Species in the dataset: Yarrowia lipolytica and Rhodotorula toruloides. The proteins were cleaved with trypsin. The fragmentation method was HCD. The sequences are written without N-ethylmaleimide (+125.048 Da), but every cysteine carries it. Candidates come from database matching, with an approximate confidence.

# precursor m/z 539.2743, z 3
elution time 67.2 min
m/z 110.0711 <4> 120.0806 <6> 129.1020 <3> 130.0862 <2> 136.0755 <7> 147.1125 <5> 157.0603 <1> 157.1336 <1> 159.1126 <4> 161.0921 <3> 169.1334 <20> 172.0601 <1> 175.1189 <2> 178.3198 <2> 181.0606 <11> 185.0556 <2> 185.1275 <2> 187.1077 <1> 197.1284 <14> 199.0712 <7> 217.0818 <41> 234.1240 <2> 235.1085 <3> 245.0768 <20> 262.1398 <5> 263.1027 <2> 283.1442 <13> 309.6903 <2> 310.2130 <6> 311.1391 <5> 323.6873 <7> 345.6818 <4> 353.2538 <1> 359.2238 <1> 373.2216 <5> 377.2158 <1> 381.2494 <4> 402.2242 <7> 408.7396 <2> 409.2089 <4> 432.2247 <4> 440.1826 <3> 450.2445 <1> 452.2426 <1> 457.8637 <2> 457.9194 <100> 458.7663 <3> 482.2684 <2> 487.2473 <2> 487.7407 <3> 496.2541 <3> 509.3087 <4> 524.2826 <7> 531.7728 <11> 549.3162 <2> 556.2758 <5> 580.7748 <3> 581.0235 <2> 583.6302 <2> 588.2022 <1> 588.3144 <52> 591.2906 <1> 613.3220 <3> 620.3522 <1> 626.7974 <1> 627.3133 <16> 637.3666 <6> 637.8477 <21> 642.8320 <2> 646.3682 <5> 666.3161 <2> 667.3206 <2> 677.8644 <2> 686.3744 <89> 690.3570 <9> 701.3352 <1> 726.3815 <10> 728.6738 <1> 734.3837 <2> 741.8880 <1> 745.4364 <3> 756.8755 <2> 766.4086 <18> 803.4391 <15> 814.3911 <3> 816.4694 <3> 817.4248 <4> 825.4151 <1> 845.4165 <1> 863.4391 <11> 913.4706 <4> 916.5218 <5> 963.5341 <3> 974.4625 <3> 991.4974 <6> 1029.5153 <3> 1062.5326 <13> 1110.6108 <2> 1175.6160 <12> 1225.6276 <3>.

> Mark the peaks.
147.1125 (y1), 262.1398 (y2), 409.2089 (y3), 556.2758 (y4), 627.3133 (y5), 726.3815 (y6), 863.4391 (y7), 432.2247 (y7++), 991.4974 (y8), 496.2541 (y8++), 1062.5326 (y9), 531.7728 (y9++), 1175.6160 (y10), 588.3144 (y10++), 637.8477 (y11++), 686.3744 (y12++), 457.9194 (y12+++), 245.0768 (b2), 129.1020 (y1-H2O), 130.0862 (y1-NH3), 487.2473 (y8-H2O++), 487.7407 (y8-NH3++), 677.8644 (y12-NH3++), 741.8880 (y13-H2O++), 217.0818 (a2), 157.1336 (internal LA-CO), 169.1334 (internal PV-CO), 185.1275 (internal LA), 197.1284 (internal PV), 235.1085 (internal FD-CO), 263.1027 (internal FD), 310.2130 (internal PVL), 381.2494 (internal PVLA), 450.2445 (internal LAQH), 509.3087 (internal PVLAQ), 646.3682 (internal PVLAQH), 110.0711 (immonium H), 120.0806 (immonium F)

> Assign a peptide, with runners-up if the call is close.
DEPVLAQHVAFFDK
Estimated probability: 99%
Apparently also in the isolation window: YFEIFTTR (2+, m/z 538.77): 175.1189 (y1), 311.1391 (b2), 377.2158 (y3), 440.1826 (b3), 524.2826 (y4), 637.3666 (y5), 766.4086 (y6)